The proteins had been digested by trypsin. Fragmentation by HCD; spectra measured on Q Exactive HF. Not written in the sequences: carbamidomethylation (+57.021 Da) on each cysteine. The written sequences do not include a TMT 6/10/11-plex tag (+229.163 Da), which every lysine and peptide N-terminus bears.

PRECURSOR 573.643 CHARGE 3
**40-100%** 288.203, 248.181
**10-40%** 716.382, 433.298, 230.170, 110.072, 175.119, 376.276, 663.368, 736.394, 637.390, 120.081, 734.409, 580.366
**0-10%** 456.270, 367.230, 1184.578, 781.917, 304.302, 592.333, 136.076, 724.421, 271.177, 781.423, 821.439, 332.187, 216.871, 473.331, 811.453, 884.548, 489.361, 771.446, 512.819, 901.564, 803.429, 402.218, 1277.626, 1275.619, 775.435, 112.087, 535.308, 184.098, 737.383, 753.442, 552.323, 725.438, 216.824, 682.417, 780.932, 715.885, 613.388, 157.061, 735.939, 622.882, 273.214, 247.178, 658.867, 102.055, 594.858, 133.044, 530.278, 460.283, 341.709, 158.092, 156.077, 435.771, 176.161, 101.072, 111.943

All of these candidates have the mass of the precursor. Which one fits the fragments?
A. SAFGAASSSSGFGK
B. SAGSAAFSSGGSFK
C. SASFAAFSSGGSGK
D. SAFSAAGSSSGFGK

A, i.e. SAFGAASSSSGFGK. Count of matched b and y ions: 11 for A, 4 for B, 2 for C and 8 for D.

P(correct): 99%
Fragment annotation: 120.081: imm F, 230.170: intact tag, 376.276: y1, 433.298: y2, 535.308: b3, 580.366: y3, 592.333: b4, 637.390: y4, 663.368: b5, 724.421: y5, 734.409: b6, 803.429: b7-H2O, 811.453: y6, 821.439: b7